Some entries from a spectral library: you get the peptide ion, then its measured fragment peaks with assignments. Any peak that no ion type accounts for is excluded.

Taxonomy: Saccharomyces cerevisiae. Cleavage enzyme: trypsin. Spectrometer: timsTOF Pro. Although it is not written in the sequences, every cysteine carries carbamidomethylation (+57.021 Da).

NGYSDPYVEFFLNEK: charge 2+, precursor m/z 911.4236
335.137 -> I=19 [b3]
360.194 -> I=16 [internal PYV]
366.130 -> I=23 [internal YSD]
376.148 -> I=12 [internal DPY]
390.203 -> I=8 [y3]
405.137 -> I=8 [b4-17]
422.163 -> I=11 [b4]
475.217 -> I=7 [internal DPYV]
489.234 -> I=12 [internal PYVE]
519.179 -> I=25 [b5-18]
537.193 -> I=41 [b5]
643.316 -> I=9 [y10(2+)]
650.350 -> I=28 [y5]
783.366 -> I=8 [internal PYVEFF]
797.418 -> I=15 [y6]
845.386 -> I=15 [y14-18(2+)]
926.461 -> I=7 [y7]
1285.656 -> I=10 [y10]
1487.708 -> I=10 [y12]
1821.832 -> I=100 [precursor]
Est. probability: 99%